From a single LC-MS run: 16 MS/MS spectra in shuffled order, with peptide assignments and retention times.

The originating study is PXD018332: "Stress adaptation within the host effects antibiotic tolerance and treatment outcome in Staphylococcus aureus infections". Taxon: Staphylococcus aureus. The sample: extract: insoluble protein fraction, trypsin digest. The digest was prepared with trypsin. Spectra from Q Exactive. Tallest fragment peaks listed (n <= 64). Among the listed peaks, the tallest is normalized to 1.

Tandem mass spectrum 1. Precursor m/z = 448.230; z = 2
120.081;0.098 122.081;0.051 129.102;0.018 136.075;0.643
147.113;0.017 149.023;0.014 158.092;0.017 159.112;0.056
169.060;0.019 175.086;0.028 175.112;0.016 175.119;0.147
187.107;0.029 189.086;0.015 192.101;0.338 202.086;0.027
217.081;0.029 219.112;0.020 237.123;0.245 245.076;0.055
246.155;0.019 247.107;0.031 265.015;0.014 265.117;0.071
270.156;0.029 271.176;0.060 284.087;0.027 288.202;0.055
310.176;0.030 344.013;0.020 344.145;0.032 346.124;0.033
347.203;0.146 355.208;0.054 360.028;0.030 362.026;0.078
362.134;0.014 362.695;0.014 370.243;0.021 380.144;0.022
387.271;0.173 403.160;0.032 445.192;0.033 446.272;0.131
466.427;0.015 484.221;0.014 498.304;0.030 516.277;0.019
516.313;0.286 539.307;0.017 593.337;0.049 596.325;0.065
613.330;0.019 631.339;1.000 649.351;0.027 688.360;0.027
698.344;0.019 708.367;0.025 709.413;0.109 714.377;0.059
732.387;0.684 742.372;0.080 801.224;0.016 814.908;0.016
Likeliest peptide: YTDEVIR
Assignment confidence: very strong
Other contenders: none
Peak identities: 136.08 Imm-Y, 158.09 y(1)-NH3+, 175.12 y(1)+, 189.09 internal TD-CO, 217.08 internal TD, 237.12 a(2)+, 245.08 internal DE, 247.11 b(2)-H2O+, 265.12 b(2)+, 271.18 y(2)-NH3+, 288.20 y(2)+, 344.15 internal DEV, 346.12 internal TDE, 362.13 b(3)-H2O+, 370.24 y(3)-NH3+, 380.14 b(3)+, 387.27 y(3)+, 445.19 internal TDEV, 498.30 y(4)-H2O+, 516.31 y(4)+, 613.33 y(5)-H2O+, 631.34 y(5)+, 714.38 y(6)-H2O+, 732.39 y(6)+
RT: 24.8 min

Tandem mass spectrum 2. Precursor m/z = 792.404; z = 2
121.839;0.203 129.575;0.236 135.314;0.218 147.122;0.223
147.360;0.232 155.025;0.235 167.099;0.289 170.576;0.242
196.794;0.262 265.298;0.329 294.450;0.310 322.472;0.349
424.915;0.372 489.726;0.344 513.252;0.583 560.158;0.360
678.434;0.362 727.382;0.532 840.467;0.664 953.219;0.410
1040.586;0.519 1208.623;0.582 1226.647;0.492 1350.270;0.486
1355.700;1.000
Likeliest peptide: VEEGESLLTIHSNR
Assignment confidence: very strong
Other contenders: none
Peak identities: 513.25 y(4)+, 727.38 y(6)+, 840.47 y(7)+, 1040.59 y(9)+, 1208.62 b(11)+, 1226.65 y(11)+, 1355.70 y(12)+
RT: 38.2 min

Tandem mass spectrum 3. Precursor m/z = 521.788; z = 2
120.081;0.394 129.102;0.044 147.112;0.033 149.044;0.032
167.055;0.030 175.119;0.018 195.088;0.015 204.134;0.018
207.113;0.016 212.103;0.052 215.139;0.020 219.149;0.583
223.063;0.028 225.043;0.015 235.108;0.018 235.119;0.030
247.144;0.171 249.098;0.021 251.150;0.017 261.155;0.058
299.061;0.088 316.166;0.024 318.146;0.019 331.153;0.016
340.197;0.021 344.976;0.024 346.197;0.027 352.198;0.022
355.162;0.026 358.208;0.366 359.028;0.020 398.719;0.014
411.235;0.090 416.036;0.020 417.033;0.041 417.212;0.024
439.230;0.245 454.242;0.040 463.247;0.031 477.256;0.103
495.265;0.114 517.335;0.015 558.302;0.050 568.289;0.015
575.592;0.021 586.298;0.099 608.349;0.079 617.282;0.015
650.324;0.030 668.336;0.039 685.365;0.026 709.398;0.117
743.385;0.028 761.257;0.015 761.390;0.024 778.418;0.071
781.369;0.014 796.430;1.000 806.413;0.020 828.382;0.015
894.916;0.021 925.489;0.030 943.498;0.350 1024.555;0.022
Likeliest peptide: VFSTLHPNK
Assignment confidence: very strong
Other contenders: none
Peak identities: 120.08 Imm-F, 129.10 y(1)-H2O+, 147.11 y(1)+, 207.11 internal FS-CO, 212.10 internal PN, 215.14 internal TL, 219.15 a(2)+, 235.11 internal FS, 235.12 internal HP, 247.14 b(2)+, 251.15 internal LH, 261.16 y(2)+, 316.17 b(3)-H2O+, 340.20 y(3)-H2O+, 346.20 y(6)-H2O++, 352.20 internal TLH, 358.21 y(3)+, 398.72 y(7)++, 417.21 b(4)-H2O+, 439.23 internal STLH, 463.25 y(8)-H2O++, 477.26 y(4)-H2O+, 495.27 y(4)+, 608.35 y(5)+, 685.37 b(6)+, 709.40 y(6)+, 778.42 y(7)-H2O+, 796.43 y(7)+, 925.49 y(8)-H2O+, 943.50 y(8)+
RT: 22.9 min

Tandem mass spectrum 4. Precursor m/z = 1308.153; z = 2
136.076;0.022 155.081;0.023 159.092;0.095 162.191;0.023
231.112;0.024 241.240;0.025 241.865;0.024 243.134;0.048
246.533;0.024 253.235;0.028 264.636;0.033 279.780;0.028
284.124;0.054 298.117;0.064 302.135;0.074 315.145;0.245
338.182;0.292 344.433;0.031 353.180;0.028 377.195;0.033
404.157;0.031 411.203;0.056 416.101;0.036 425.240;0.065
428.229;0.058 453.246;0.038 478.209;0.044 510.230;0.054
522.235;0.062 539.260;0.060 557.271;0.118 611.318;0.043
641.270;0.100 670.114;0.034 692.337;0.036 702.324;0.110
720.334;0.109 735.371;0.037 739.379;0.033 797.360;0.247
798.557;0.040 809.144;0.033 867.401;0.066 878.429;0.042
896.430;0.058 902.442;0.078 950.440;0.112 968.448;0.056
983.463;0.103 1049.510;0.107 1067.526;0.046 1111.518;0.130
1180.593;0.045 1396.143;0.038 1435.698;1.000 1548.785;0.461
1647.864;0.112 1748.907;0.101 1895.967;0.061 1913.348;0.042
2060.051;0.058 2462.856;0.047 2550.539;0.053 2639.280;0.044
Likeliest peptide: EIWQYFTVLPNIQSVGVMGDYR
Assignment confidence: very strong
Other contenders: none
Peak identities: 136.08 Imm-Y, 159.09 Imm-W, 243.13 b(2)+, 315.15 internal WQ, 338.18 y(2)+, 411.20 b(3)-H2O+, 428.23 internal IWQ, 453.25 internal PNIQ, 478.21 internal WQY, 510.23 y(4)+, 539.26 b(4)-H2O+, 557.27 b(4)+, 641.27 y(5)+, 692.34 a(5)+, 702.32 b(5)-H2O+, 720.33 b(5)+, 797.36 y(7)+, 867.40 b(6)+, 896.43 y(8)+, 950.44 b(7)-H2O+, 968.45 b(7)+, 983.46 y(9)+, 1049.51 b(8)-H2O+, 1067.53 b(8)+, 1111.52 y(10)+, 1180.59 b(9)+, 1435.70 y(13)+, 1548.79 y(14)+, 1647.86 y(15)+, 1748.91 y(16)+, 1895.97 y(17)+
RT: 91.8 min

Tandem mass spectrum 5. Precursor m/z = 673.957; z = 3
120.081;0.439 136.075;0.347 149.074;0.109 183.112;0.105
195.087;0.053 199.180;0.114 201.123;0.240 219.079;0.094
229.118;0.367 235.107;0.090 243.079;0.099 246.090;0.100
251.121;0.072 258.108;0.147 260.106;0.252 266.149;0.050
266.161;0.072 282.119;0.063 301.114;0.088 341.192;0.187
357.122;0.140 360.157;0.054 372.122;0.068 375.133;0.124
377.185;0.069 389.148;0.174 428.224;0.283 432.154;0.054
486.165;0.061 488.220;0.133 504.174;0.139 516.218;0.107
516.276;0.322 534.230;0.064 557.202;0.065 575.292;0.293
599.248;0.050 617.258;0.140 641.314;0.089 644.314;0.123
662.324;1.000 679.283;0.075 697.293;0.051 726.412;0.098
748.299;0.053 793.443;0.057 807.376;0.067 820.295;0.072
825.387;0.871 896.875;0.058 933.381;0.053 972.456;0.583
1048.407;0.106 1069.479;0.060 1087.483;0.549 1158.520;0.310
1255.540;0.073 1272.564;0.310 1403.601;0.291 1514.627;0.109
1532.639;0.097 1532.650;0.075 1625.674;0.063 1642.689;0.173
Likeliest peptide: LDMQEMNADFYSFSGHK
Assignment confidence: very strong
Other contenders: none
Peak identities: 120.08 Imm-F, 136.08 Imm-Y, 195.09 internal GH, 201.12 a(2)+, 229.12 b(2)+, 235.11 internal SF, 246.09 internal MN, 258.11 internal QE, 260.11 internal MQ, 266.16 y(2)-H2O+, 282.12 internal SGH, 301.11 internal NAD, 341.19 y(3)+, 360.16 b(3)+, 375.13 internal DMQ, 389.15 internal MQE, 428.22 y(4)+, 432.15 internal MNAD, 488.22 b(4)+, 504.17 internal DMQE, 575.29 y(5)+, 599.25 b(5)-H2O+, 617.26 b(5)+, 644.31 y(6)-H2O+, 662.32 y(6)+, 748.30 b(6)+, 807.38 y(7)-H2O+, 825.39 y(7)+, 933.38 b(8)+, 972.46 y(8)+, 1048.41 b(9)+, 1069.48 y(9)-H2O+, 1087.48 y(9)+, 1158.52 y(10)+, 1255.54 y(11)-NH3+, 1272.56 y(11)+, 1403.60 y(12)+, 1514.63 y(13)-H2O+, 1532.65 y(13)+, 1642.69 y(14)-H2O+
RT: 59.3 min

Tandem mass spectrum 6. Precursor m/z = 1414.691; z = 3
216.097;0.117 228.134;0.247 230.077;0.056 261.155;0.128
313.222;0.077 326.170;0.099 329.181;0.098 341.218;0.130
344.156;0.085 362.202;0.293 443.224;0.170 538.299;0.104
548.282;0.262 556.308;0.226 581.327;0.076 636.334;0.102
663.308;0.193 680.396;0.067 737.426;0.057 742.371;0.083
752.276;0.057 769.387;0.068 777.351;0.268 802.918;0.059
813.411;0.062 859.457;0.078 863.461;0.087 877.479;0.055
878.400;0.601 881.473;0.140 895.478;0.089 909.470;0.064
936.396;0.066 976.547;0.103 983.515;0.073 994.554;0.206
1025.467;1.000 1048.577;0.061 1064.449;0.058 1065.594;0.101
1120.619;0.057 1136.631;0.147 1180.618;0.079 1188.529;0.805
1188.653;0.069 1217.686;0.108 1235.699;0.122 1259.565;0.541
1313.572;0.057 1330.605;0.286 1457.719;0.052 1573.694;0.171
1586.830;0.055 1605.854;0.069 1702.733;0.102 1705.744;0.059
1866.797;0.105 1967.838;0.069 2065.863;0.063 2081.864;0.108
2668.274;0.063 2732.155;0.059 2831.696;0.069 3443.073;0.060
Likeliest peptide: GAVINTPDLIAAVNDGTLLGAAIDTYENEAAYFTNDWTNK
Assignment confidence: very strong
Other contenders: none
Peak identities: 216.10 internal NT, 228.13 b(3)+, 230.08 internal ND, 261.16 y(2)+, 313.22 a(4)+, 326.17 internal PDL, 329.18 internal INT, 341.22 b(4)+, 362.20 y(3)+, 538.30 b(6)-H2O+, 548.28 y(4)+, 556.31 b(6)+, 581.33 internal PDLIAA, 636.33 b(7)-NH3+, 663.31 y(5)+, 777.35 y(6)+, 863.46 b(9)-H2O+, 878.40 y(7)+, 881.47 b(9)+, 976.55 b(10)-H2O+, 994.55 b(10)+, 1025.47 y(8)+, 1065.59 b(11)+, 1136.63 b(12)+, 1188.53 y(9)+, 1217.69 b(13)-H2O+, 1235.70 b(13)+, 1259.57 y(10)+, 1313.57 y(11)-NH3+, 1330.61 y(11)+, 1573.69 y(13)+, 1702.73 y(14)+, 2081.86 y(17)+
RT: 101.3 min

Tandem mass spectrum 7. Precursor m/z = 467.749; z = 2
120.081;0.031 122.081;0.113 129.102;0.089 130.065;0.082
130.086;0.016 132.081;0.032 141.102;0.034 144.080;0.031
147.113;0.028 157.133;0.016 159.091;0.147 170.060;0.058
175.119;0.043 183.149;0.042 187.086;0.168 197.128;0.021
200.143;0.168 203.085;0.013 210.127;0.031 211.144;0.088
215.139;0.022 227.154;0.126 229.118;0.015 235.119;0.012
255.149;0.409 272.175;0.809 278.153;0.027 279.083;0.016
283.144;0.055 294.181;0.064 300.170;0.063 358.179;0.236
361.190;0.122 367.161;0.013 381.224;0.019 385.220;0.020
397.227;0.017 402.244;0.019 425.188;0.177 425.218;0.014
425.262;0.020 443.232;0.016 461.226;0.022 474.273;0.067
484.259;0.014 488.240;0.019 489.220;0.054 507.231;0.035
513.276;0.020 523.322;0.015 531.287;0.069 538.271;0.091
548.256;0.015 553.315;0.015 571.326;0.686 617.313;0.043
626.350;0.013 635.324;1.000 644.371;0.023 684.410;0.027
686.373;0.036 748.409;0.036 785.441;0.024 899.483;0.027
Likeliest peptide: WIPLM(ox)MK
Assignment confidence: strong
Other contenders: WIPLMM(ox)K [very weak]
The fragments leave the site open.
Peak identities, assuming the first: 129.10 y(1)-H2O+, 130.09 y(1)-NH3+, 147.11 y(1)+, 159.09 Imm-W, 183.15 internal IP-CO, 211.14 internal IP, 272.18 a(2)+, 278.15 y(2)+, 279.08 internal M(ox)M, 300.17 b(2)+, 358.18 internal PLM(ox), 361.19 y(3)-CH4SO+, 397.23 b(3)+, 425.19 y(3)+, 474.27 y(4)-CH4SO+, 489.22 internal PLM(ox)M, 538.27 y(4)+, 571.33 y(5)-CH4SO+, 635.32 y(5)+, 684.41 y(6)-CH4SO+, 748.41 y(6)+
RT: 53.9 min

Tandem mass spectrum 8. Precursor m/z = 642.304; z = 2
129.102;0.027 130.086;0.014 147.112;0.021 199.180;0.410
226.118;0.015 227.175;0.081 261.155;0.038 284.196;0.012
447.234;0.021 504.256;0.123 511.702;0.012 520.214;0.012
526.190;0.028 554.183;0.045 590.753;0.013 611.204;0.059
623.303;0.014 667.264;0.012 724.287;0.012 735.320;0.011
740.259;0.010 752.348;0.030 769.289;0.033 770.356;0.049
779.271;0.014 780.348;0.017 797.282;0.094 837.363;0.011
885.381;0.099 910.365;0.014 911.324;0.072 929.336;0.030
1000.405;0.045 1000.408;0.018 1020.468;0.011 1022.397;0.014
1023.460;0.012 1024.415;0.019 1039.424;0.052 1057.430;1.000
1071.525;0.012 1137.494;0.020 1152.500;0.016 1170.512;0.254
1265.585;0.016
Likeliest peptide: LIGDDEHGWNK
Assignment confidence: very strong
Other contenders: none
Peak identities: 129.10 y(1)-H2O+, 130.09 y(1)-NH3+, 147.11 y(1)+, 199.18 a(2)+, 227.18 b(2)+, 261.16 y(2)+, 284.20 b(3)+, 447.23 y(3)+, 504.26 y(4)+, 520.21 y(9)-H2O++, 752.35 y(6)-H2O+, 770.36 y(6)+, 780.35 b(7)+, 837.36 b(8)+, 885.38 y(7)+, 1000.41 y(8)+, 1039.42 y(9)-H2O+, 1057.43 y(9)+, 1137.49 b(10)+, 1152.50 y(10)-H2O+, 1170.51 y(10)+
RT: 28.8 min

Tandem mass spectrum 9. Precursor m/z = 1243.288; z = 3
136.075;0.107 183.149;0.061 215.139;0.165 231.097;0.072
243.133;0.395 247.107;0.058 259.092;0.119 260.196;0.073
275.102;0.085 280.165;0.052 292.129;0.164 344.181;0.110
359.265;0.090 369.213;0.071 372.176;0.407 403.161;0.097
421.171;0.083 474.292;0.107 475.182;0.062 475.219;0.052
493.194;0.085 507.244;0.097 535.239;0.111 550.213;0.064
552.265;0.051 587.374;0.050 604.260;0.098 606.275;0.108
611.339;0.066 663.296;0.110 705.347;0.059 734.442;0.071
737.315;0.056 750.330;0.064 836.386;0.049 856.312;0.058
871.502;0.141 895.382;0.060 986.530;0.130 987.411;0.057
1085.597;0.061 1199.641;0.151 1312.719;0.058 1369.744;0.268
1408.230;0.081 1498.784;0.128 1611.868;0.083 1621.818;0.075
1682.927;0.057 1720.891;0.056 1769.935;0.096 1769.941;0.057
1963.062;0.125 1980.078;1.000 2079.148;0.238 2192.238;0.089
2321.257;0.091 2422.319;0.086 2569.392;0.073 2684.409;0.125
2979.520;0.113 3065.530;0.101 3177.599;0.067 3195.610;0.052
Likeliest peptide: IEEYQSYMDFTEIVPISALEGLNVDHFIDVLK
Assignment confidence: very strong
Other contenders: none
Peak identities: 136.08 Imm-Y, 215.14 a(2)+, 231.10 internal TE, 243.13 b(2)+, 259.09 internal EE, 260.20 y(2)+, 292.13 internal YQ, 344.18 a(3)+, 359.27 y(3)+, 369.21 internal PISA, 372.18 b(3)+, 403.16 internal EYQ-H2O, 421.17 internal EYQ, 474.29 y(4)+, 493.19 internal DFTE, 507.24 a(4)+, 535.24 b(4)+, 550.21 internal EEYQ, 587.37 y(5)+, 611.34 internal PISALE, 663.30 b(5)+, 734.44 y(6)+, 750.33 b(6)+, 871.50 y(7)+, 895.38 b(7)-H2O+, 986.53 y(8)+, 1085.60 y(9)+, 1199.64 y(10)+, 1312.72 y(11)+, 1369.74 y(12)+, 1408.23 y(25)++, 1498.78 y(13)+, 1611.87 y(14)+, 1769.94 y(16)+, 1963.06 y(18)-NH3+, 1980.08 y(18)+, 2079.15 y(19)+, 2192.24 y(20)+, 2321.26 y(21)+, 2422.32 y(22)+, 2569.39 y(23)+, 2684.41 y(24)+, 3065.53 y(27)+
RT: 100.7 min

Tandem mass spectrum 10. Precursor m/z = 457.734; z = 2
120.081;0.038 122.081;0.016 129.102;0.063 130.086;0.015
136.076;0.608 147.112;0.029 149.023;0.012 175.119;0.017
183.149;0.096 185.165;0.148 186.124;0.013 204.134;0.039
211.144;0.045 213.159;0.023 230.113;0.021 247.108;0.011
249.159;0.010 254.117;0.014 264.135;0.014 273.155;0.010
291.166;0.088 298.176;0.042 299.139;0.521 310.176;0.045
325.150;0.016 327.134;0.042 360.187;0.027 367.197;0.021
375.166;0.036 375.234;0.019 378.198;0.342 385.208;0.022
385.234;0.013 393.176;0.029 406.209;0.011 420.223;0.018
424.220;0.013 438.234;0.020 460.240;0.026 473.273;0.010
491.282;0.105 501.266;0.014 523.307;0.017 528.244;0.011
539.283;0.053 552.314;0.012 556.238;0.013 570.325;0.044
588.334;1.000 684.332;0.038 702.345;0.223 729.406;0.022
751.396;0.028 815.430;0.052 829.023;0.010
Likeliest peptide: YYPISSGK
Assignment confidence: very strong
Other contenders: none
Peak identities: 129.10 y(1)-H2O+, 130.09 y(1)-NH3+, 136.08 Imm-Y, 147.11 y(1)+, 183.15 internal PI-CO, 186.12 y(2)-H2O+, 204.13 y(2)+, 211.14 internal PI, 273.16 y(3)-H2O+, 291.17 y(3)+, 298.18 internal PIS, 299.14 a(2)+, 327.13 b(2)+, 360.19 y(4)-H2O+, 367.20 y(7)-H2O++, 378.20 y(4)+, 385.21 internal PISS, 473.27 y(5)-H2O+, 491.28 y(5)+, 570.33 y(6)-H2O+, 588.33 y(6)+, 751.40 y(7)+
RT: 25.6 min

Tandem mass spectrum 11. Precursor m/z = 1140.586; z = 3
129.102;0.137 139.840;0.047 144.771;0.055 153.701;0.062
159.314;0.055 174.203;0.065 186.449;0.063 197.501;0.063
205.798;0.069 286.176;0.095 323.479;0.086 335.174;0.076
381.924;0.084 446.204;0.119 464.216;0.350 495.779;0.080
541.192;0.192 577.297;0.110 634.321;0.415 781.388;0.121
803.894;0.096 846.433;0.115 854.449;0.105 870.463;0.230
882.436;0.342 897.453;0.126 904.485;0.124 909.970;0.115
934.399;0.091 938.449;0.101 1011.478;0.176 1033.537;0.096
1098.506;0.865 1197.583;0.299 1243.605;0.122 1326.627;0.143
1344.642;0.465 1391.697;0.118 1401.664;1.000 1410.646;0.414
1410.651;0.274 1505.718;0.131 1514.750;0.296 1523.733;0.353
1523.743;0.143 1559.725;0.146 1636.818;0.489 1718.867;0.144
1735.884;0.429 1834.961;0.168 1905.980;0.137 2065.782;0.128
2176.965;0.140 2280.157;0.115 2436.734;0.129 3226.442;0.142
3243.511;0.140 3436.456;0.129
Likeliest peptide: KVETNQGIYDFDILVVALGFVSETFGIEGMK
Assignment confidence: very strong
Other contenders: none
Peak identities: 129.10 y(1)-H2O+, 335.17 y(3)+, 446.20 y(4)-H2O+, 464.22 y(4)+, 541.19 internal YDFD, 577.30 y(5)+, 634.32 y(6)+, 781.39 y(7)+, 870.46 b(8)+, 882.44 y(8)+, 1011.48 y(9)+, 1033.54 b(9)+, 1098.51 y(10)+, 1197.58 y(11)+, 1326.63 y(12)-H2O+, 1344.64 y(12)+, 1401.66 y(13)+, 1410.65 b(12)+, 1505.72 b(13)-H2O+, 1514.75 y(14)+, 1523.73 b(13)+, 1523.74 y(28)-NH3++, 1636.82 b(14)+, 1718.87 b(15)-NH3+, 1735.88 b(15)+, 1834.96 b(16)+, 1905.98 b(17)+
RT: 102.6 min

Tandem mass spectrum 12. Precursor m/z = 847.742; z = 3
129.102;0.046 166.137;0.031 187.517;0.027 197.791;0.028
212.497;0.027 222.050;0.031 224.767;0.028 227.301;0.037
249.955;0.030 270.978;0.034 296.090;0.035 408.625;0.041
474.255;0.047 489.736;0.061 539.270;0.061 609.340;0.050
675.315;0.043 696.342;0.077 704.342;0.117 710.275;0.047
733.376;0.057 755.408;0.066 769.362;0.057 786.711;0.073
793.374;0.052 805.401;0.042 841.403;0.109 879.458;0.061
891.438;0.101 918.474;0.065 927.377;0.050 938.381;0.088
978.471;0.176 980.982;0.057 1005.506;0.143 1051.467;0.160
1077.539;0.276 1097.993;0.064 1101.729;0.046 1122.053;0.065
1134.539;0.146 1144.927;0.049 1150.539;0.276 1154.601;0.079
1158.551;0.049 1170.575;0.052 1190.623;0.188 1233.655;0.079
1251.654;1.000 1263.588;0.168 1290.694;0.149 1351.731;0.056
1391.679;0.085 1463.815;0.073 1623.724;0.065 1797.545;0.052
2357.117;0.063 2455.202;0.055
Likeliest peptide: SPDSGHEVELVKEESYFFNISK
Assignment confidence: very strong
Other contenders: none
Peak identities: 129.10 y(1)-H2O+, 696.34 y(11)++, 704.34 b(13)++, 710.28 b(7)+, 755.41 y(6)+, 918.47 y(7)+, 938.38 b(9)+, 980.98 y(16)++, 1005.51 y(8)+, 1051.47 b(10)+, 1097.99 b(19)++, 1134.54 y(9)+, 1150.54 b(11)+, 1170.58 y(20)-NH3++, 1263.59 y(10)+, 1391.68 y(11)+, 1623.72 b(15)+, 2357.12 y(20)+
RT: 61.3 min

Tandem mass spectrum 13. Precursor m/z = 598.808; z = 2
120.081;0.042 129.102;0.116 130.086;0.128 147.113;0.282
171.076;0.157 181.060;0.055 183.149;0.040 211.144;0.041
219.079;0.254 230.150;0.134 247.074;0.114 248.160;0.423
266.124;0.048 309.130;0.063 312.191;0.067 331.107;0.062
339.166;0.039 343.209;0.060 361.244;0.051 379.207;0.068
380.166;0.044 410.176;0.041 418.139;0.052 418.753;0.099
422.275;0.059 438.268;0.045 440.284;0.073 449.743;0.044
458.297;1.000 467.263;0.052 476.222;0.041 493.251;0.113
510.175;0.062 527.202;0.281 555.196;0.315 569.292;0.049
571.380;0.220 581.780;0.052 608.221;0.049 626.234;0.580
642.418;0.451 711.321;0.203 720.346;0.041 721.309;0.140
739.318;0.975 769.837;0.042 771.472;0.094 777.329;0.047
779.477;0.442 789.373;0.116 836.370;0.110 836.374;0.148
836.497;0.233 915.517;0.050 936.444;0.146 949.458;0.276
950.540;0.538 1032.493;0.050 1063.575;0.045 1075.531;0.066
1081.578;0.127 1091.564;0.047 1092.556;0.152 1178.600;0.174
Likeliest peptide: DMNGHALPLTK
Assignment confidence: very strong
Other contenders: none
Peak identities: 129.10 y(1)-H2O+, 130.09 y(1)-NH3+, 147.11 y(1)+, 183.15 internal LP-CO, 211.14 internal LP, 219.08 a(2)+, 230.15 y(2)-H2O+, 247.07 b(2)+, 248.16 y(2)+, 266.12 internal GHA, 309.13 internal NGH, 312.19 internal PLT, 361.24 y(3)+, 379.21 internal GHAL, 380.17 internal NGHA, 410.18 b(8)-NH3++, 418.14 b(4)+, 418.75 y(8)++, 440.28 y(4)-H2O+, 458.30 y(4)+, 467.26 y(9)-NH3++, 527.20 a(5)+, 555.20 b(5)+, 571.38 y(5)+, 608.22 b(6)-H2O+, 626.23 b(6)+, 642.42 y(6)+, 711.32 a(7)+, 721.31 b(7)-H2O+, 739.32 b(7)+, 779.48 y(7)+, 836.37 b(8)+, 836.50 y(8)+, 949.46 b(9)+, 950.54 y(9)+, 1032.49 b(10)-H2O+, 1063.58 y(10)-H2O+, 1081.58 y(10)+
RT: 32.0 min

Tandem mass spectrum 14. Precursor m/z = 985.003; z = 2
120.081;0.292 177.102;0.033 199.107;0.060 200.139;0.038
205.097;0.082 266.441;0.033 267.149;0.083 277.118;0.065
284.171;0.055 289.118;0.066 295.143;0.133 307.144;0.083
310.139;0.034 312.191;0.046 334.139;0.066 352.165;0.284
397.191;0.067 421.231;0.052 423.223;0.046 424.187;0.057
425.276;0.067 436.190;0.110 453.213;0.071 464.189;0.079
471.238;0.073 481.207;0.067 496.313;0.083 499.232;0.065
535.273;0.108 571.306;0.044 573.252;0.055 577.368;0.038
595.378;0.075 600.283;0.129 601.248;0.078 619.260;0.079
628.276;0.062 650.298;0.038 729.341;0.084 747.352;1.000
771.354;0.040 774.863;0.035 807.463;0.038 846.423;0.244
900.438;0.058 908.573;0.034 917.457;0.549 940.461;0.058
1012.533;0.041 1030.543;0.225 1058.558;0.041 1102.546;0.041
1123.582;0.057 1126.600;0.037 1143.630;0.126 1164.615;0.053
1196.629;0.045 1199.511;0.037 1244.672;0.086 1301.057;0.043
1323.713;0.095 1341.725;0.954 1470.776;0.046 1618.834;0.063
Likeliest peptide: GFFFEPTLIAVPDNHHK
Assignment confidence: very strong
Other contenders: none
Peak identities: 120.08 Imm-F, 177.10 a(2)+, 199.11 internal PT, 205.10 b(2)+, 267.15 internal FF-CO, 277.12 internal FE, 284.17 y(2)+, 295.14 internal FF, 312.19 internal PTL, 352.17 b(3)+, 421.23 y(3)+, 424.19 internal FFE, 425.28 internal PTLI, 464.19 internal PDNH, 471.24 a(4)+, 496.31 internal PTLIA, 499.23 b(4)+, 535.27 y(4)+, 595.38 internal PTLIAV, 600.28 a(5)+, 601.25 internal PDNHH, 628.28 b(5)+, 650.30 y(5)+, 729.34 y(6)-H2O+, 747.35 y(6)+, 846.42 y(7)+, 900.44 y(8)-NH3+, 917.46 y(8)+, 1012.53 y(9)-H2O+, 1030.54 y(9)+, 1123.58 b(10)+, 1126.60 y(10)-NH3+, 1143.63 y(10)+, 1244.67 y(11)+, 1323.71 y(12)-H2O+, 1341.73 y(12)+, 1470.78 y(13)+
RT: 68.1 min

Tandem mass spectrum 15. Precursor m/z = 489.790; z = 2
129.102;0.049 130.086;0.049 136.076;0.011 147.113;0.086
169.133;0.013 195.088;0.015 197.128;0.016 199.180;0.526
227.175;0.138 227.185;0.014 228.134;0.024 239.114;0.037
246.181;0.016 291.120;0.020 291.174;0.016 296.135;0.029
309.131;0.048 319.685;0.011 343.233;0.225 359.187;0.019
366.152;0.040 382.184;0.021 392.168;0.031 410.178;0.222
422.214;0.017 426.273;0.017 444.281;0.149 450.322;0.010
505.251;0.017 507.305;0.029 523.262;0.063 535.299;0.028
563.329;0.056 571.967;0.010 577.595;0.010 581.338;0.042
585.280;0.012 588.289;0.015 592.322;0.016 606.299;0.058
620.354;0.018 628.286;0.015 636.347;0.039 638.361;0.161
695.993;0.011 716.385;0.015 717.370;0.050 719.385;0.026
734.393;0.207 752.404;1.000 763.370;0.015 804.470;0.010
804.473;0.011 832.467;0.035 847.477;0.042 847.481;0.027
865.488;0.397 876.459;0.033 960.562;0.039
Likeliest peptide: IINGHTPVK
Assignment confidence: very strong
Other contenders: none
Peak identities: 129.10 y(1)-H2O+, 130.09 y(1)-NH3+, 147.11 y(1)+, 169.13 internal PV-CO, 195.09 internal GH, 197.13 internal PV, 199.18 a(2)+, 227.18 b(2)+, 228.13 internal IN, 239.11 internal HT, 246.18 y(2)+, 291.17 y(5)++, 296.14 internal GHT, 309.13 internal NGH, 319.69 y(6)++, 343.23 y(3)+, 410.18 internal NGHT, 422.21 internal INGH, 426.27 y(4)-H2O+, 444.28 y(4)+, 507.31 a(5)+, 535.30 b(5)+, 563.33 y(5)-H2O+, 581.34 y(5)+, 620.35 y(6)-H2O+, 636.35 b(6)+, 638.36 y(6)+, 734.39 y(7)-H2O+, 752.40 y(7)+, 804.47 a(8)+, 832.47 b(8)+, 847.48 y(8)-H2O+, 865.49 y(8)+
RT: 17.3 min

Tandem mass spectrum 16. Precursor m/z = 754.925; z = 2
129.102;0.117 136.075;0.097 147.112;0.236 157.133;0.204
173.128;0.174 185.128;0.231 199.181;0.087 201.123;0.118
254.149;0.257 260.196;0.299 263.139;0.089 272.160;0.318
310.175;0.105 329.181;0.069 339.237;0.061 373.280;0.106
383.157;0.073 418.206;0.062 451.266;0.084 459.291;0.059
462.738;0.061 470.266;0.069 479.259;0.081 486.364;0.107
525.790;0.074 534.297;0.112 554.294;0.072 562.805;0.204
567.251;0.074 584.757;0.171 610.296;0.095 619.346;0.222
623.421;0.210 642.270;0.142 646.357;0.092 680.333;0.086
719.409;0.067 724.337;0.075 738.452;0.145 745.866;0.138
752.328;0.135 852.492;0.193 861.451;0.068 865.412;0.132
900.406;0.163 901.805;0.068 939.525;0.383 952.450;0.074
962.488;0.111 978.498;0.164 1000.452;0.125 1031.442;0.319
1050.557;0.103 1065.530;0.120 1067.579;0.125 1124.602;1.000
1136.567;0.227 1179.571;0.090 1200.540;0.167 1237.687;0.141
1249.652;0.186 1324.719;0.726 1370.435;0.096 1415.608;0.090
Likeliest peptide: ALSLGQSNDHLILK
Assignment confidence: very strong
Other contenders: none
Peak identities: 129.10 y(1)-H2O+, 147.11 y(1)+, 157.13 a(2)+, 173.13 internal LS-CO, 185.13 b(2)+, 201.12 internal LS, 254.15 b(3)-H2O+, 260.20 y(2)+, 272.16 b(3)+, 373.28 y(3)+, 470.27 y(8)++, 479.26 internal DHLI, 486.36 y(4)+, 534.30 y(9)++, 554.29 y(10)-NH3++, 562.81 y(10)++, 619.35 y(11)++, 623.42 y(5)+, 719.41 y(13)++, 738.45 y(6)+, 852.49 y(7)+, 939.53 y(8)+, 1050.56 y(9)-NH3+, 1067.58 y(9)+, 1124.60 y(10)+, 1136.57 b(11)+, 1237.69 y(11)+, 1249.65 b(12)+, 1324.72 y(12)+
RT: 46.5 min